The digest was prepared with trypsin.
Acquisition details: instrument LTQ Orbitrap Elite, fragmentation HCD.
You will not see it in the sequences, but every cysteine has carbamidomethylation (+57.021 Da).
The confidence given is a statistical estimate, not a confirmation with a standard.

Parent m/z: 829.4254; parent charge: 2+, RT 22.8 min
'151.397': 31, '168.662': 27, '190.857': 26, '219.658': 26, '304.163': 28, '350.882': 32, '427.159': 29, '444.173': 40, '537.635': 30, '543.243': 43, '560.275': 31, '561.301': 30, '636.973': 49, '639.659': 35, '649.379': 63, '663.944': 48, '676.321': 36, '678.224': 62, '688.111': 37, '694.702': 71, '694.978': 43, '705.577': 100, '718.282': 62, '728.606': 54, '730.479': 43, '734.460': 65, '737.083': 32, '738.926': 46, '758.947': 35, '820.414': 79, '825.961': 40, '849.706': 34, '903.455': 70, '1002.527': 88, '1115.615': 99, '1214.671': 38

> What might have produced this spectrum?
EGQEVIVQVDKEER (prob. 0.99)

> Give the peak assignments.
304.163: y2, 444.173: b4, 543.243: b5, 561.301: y4, 676.321: y5, 820.414: precursor-H2O 2+, 903.455: y7, 1002.527: y8, 1115.615: y9, 1214.671: y10